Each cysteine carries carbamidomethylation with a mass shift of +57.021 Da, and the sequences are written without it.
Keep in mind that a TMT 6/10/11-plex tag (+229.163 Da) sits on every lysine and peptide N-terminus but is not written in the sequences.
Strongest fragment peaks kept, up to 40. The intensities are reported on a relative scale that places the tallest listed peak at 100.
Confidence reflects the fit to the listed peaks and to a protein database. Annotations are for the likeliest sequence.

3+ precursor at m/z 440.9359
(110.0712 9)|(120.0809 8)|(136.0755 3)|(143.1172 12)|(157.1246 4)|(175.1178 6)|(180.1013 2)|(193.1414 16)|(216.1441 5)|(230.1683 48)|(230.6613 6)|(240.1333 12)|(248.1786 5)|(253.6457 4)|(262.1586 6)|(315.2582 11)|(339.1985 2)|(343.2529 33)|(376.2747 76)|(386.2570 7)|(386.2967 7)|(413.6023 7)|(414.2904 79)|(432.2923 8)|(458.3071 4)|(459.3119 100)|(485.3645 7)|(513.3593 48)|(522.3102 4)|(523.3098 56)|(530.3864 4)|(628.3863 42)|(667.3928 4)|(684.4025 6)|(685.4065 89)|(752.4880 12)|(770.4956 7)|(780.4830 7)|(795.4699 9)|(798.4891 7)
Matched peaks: 459.3119: y2-64 | 685.4065: b5 | 414.2904: b2 | 376.2747: y1 | 523.3098: y2 | 513.3593: b3 | 230.1683: cleaved tag | 628.3863: b4 | 343.2529: b1 | 315.2582: a1 | 780.4830: b6-18 | 485.3645: a3 | 770.4956: a6 | 386.2967: a2 | 798.4891: b6 | 262.1586: y2^2 | 253.6457: y2-17^2 | 667.3928: b5-18
Best hit: LAVDGLM[Oxidation]K - near certain
Modified residues: oxidation on M7
Molecular formula: C53[13C]8H107N11[15N]2O16S
Theoretical neutral mass: 1319.7889 Da
Intensity explained: 81%
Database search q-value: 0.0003
Residues the ladder does not order: none

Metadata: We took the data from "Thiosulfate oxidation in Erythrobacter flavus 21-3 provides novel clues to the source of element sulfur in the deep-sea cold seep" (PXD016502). Sample: Qipengyuania flava. Conditions of this sample: strain: 21-3; genome: CP032228; material: cells; genotype: wild type; medium: 2216E marine broth in artificial seawater. Protein digestion was performed with trypsin. Which instrument and fragmentation? Q Exactive Plus and HCD.